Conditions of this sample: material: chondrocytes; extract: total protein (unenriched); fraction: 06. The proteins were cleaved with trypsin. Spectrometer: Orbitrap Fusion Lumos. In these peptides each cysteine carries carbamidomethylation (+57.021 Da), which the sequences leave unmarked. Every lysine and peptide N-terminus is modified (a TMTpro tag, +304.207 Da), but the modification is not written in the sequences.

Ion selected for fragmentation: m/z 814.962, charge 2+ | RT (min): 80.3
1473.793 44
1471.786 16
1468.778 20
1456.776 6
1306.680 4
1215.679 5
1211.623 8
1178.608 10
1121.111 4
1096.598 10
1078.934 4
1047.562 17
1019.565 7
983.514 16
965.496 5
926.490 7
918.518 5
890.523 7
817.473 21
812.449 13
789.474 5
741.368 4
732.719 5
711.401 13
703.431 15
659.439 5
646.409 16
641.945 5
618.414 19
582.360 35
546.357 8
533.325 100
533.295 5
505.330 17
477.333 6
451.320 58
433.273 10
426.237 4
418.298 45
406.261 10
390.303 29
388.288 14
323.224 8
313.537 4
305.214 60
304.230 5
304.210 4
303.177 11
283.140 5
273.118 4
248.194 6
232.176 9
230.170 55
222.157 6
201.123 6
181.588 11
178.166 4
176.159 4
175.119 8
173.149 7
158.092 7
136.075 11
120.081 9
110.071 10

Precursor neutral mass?
That works out to 1627.909 Da: (m/z − 1.00728) × 2.

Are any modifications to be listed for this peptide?
No modification to report.

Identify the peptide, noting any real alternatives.
LDIGNTEMK 99%

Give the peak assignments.
451.32 (y1) | 582.36 (y2) | 711.40 (y3) | 812.45 (y4) | 926.49 (y5) | 983.51 (y6) | 1096.60 (y7) | 1211.62 (y8) | 418.30 (b1) | 533.33 (b2) | 646.41 (b3) | 703.43 (b4) | 817.47 (b5) | 918.52 (b6) | 1047.56 (b7) | 1178.61 (b8) | 965.50 (y6-H2O) | 390.30 (a1) | 505.33 (a2) | 618.41 (a3) | 789.47 (a5) | 890.52 (a6) | 1019.57 (a7) | 273.12 (internal-GNT) | 305.21 (intact tag)